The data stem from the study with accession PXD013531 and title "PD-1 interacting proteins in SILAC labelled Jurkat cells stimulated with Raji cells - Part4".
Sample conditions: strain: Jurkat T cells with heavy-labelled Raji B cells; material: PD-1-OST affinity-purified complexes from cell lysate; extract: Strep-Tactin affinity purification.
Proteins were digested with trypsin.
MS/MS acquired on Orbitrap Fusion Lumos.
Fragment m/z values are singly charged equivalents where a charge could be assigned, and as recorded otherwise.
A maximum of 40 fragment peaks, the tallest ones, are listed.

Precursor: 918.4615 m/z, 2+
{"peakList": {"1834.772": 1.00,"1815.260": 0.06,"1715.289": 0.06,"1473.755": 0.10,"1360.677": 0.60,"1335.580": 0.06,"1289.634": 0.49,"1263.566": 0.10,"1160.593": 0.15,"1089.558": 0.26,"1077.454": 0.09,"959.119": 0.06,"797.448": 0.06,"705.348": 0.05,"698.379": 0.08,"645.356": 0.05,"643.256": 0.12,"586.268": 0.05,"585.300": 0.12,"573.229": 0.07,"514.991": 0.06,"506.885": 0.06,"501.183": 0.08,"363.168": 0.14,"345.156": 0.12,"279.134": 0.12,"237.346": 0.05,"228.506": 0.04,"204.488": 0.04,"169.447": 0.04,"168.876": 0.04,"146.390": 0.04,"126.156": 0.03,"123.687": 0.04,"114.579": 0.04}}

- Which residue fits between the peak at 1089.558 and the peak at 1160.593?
  For a gap of 71.035, the match is alanine (A), with residue mass 71.037.

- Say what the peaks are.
  - y5, 585.30
- y6, 698.38
- y7, 797.45
- y9, 1089.56
- y10, 1160.59
- y11, 1289.63
- y12, 1360.68
- y13, 1473.76
- b3, 363.17
- b3-H2O, 345.16

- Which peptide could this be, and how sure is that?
  FSQLAEAYEVLSDEVK[+8.0142], very strong